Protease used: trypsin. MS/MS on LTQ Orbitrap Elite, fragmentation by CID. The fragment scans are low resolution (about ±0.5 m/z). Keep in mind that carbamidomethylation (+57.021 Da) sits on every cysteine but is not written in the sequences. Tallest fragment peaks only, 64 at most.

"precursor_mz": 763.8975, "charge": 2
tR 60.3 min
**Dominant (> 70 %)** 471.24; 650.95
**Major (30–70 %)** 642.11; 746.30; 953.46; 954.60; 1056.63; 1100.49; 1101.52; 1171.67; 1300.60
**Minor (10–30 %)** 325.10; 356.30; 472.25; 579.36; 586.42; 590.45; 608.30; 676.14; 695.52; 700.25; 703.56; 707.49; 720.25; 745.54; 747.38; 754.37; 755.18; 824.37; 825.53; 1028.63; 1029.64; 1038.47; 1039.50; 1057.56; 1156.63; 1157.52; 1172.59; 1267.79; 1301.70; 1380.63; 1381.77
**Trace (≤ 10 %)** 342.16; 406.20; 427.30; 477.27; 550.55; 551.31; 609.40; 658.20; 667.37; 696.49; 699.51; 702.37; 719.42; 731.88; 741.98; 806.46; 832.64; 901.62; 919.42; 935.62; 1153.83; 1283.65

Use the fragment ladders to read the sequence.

The neutral mass of the precursor (m/z 763.8975, 2+) is 1525.780 Da.

The y series is read from the C-terminus and starts from water plus a proton (19.018):
y 471.24: +452.22 = an unassigned stretch
y 608.30: +137.06 = H
y 695.52: +87.22 = S
y 824.37: +128.85 = E
y 953.46: +129.09 = E
y 1100.49: +147.03 = F
y 1171.67: +71.18 = A
y 1300.60: +128.93 = E
End of the y ladder to MH+: 226.19 = a gap (could be E + P, or L/I + L/I, in either order)

Stepping through the b ions from the N-terminus, beginning from a proton (1.007):
b 356.30: +355.29 = an unassigned stretch
b 427.30: +71.00 = A
b 919.42: +492.12 = an unassigned stretch
b 1056.63: +137.21 = H
b 1380.63: +324.00 = an unassigned stretch
Gap between the last b ion and the whole peptide (MH+, less water): 128.15 = K/Q

What the steps support is {226.19}EAFEESH{324.00}(K/Q); they leave the rest open.

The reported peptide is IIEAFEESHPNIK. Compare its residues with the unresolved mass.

- II: calculated 226.168, observed 226.19
- PNI: calculated 324.180, observed 324.00
Total: 1525.778 Da calculated, 1525.780 Da from the precursor.

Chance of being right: 0.99
Peak labels:
- 471.24: y_4
- 650.95: y_11++
- 953.46: y_8
- 1100.49: y_9
- 1300.60: y_11
- 1171.67: y_10
- 1056.63: b_9
- 954.60: y_8 iso1
- 1101.52: y_9 iso1
- 824.37: y_7
- 472.25: y_4 iso1
- 1038.47: b_9-H2O
- 608.30: y_5
- 695.52: y_6
- 707.49: y_12++
- 755.18: parent-H2O++
- 1301.70: y_11 iso1
- 1057.56: b_9 iso1
- 586.42: y_10++
- 1380.63: b_12
- 825.53: y_7 iso1
- 1381.77: b_12 iso1
- 356.30: b_3
- 1039.50: b_9-H2O iso1
- 1172.59: y_10 iso1
- 919.42: b_8
- 696.49: y_6 iso1
- 427.30: b_4
- 477.27: y_8++
- 609.40: y_5 iso1